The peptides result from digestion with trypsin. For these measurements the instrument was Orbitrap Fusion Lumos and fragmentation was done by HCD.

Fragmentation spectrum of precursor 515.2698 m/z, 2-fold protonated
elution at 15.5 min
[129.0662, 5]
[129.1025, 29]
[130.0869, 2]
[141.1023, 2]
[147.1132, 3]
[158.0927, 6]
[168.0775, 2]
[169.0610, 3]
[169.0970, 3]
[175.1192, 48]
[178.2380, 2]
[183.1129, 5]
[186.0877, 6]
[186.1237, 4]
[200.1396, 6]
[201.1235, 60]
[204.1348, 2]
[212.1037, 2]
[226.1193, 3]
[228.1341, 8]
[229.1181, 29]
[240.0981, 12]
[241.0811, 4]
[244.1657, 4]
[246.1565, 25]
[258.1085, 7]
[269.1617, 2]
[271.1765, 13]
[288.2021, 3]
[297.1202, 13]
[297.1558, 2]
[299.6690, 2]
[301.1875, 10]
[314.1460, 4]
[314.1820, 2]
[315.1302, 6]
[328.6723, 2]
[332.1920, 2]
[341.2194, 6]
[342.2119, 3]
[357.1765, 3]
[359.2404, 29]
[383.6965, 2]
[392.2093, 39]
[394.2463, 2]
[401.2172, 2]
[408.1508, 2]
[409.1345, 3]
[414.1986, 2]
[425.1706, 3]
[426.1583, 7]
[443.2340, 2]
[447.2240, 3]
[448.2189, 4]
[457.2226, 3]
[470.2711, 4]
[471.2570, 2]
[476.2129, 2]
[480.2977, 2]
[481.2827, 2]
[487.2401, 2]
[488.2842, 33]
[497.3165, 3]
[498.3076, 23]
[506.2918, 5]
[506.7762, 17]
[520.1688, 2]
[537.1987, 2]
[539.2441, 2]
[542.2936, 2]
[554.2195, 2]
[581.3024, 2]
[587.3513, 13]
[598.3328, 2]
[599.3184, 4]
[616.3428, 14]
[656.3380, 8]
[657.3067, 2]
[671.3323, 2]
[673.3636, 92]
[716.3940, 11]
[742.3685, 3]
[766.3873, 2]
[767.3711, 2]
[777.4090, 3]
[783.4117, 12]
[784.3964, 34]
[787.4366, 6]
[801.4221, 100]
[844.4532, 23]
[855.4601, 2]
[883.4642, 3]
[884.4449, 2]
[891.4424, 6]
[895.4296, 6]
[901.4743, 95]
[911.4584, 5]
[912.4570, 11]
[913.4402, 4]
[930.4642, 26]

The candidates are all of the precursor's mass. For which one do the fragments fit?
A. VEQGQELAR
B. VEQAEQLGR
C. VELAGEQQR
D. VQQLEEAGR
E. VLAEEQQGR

VEQGQELAR, choice A.

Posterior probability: 0.99
Fragment assignments: {"158.0927": "y1-NH3", "175.1192": "y1", "186.0877": "int(QG)", "201.1235": "a2", "229.1181": "b2", "240.0981": "int(EQ-H2O)", "246.1565": "y2", "258.1085": "int(EQ)", "297.1202": "int(EQG-H2O)", "299.6690": "y5-H2O^2+", "314.1460": "int(QGQ)", "315.1302": "int(EQG)", "328.6723": "y6-NH3^2+", "342.2119": "y3-NH3", "357.1765": "b3", "359.2404": "y3", "392.2093": "y7-H2O^2+", "401.2172": "y7^2+", "414.1986": "b4", "457.2226": "y8-NH3^2+", "470.2711": "y4-H2O", "471.2570": "y4-NH3", "488.2842": "y4", "598.3328": "y5-H2O", "599.3184": "y5-NH3", "616.3428": "y5", "656.3380": "y6-NH3", "673.3636": "y6", "783.4117": "y7-H2O", "801.4221": "y7", "912.4570": "y8-H2O", "913.4402": "y8-NH3", "930.4642": "y8"}